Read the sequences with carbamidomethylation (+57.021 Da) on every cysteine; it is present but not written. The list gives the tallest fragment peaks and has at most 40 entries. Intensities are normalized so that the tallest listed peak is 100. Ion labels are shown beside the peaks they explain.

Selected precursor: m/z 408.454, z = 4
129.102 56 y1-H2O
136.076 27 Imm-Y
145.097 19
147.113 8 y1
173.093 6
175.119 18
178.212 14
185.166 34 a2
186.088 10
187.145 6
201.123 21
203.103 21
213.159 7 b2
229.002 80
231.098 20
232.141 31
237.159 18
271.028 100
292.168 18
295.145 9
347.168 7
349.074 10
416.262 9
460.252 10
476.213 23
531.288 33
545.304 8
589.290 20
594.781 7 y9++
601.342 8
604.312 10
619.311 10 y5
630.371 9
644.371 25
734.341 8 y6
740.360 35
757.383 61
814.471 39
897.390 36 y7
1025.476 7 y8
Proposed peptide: IVTEYKYDN(deam)DNKK
Confidence: 0.55
Alternative assignments: IVTEYKYDNDN(deam)KK (0.40)
The peaks do not settle the modification site.

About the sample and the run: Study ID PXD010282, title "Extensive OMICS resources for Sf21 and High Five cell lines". Species in the dataset: Spodoptera frugiperda and Trichoplusia ni. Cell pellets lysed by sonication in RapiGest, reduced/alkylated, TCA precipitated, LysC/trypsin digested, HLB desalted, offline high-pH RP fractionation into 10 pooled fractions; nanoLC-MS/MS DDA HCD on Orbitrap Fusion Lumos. Recorded for this sample: strain: High Five; material: cells; extract: tryptic peptides, high pH reversed-phase prefractionated; method: MaxQuant Andromeda peak list, HCD FTMS. Enzyme used for proteolysis: trypsin. These are deconvoluted peaks, so an ion of higher charge, the precursor included, can appear at its 1+ m/z.